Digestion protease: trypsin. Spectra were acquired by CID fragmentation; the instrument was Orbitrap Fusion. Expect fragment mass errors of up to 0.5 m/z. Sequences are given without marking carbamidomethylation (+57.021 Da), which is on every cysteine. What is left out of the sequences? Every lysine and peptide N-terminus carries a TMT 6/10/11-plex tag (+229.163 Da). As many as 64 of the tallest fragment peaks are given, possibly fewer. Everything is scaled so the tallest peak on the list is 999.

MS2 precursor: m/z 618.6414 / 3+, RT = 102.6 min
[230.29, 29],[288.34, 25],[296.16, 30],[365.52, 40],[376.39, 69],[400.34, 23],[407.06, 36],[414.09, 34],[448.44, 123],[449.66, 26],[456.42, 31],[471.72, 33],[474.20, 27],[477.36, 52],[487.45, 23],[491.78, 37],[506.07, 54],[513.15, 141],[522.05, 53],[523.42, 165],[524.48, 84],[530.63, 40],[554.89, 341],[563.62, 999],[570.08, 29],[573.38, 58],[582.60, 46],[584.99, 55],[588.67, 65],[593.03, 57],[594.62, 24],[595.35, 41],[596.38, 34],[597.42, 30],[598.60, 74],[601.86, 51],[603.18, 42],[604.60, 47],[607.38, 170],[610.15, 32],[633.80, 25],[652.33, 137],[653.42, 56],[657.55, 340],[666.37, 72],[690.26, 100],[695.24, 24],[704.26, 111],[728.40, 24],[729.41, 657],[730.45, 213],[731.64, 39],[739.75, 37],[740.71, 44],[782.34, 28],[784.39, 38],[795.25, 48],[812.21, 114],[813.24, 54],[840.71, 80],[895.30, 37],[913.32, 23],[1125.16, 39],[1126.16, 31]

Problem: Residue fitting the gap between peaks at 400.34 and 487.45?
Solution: The observed gap, 87.11, agrees with the residue mass of serine (S), 87.03.

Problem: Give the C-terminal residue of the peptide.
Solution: It is arginine (R).

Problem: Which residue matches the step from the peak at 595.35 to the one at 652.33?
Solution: The two peaks differ by 56.98; this matches glycine (G), residue mass 57.02.

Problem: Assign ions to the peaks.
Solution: 288.34 = y2, 595.35 = y4, 652.33 = y5, 812.21 = y6, 563.62 = y9 2+, 400.34 = b2, 487.45 = b3, 729.41 = b5, 704.26 = b11 2+, 448.44 = b7-H2O 2+ or y3, 653.42 = y5 isotope, 730.45 = b5 isotope, 813.24 = y6 isotope

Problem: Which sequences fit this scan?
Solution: AVSELPSECGFCLR
Conf.: confident, 99%

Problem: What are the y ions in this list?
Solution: y2, y4, y5, y6 and y9.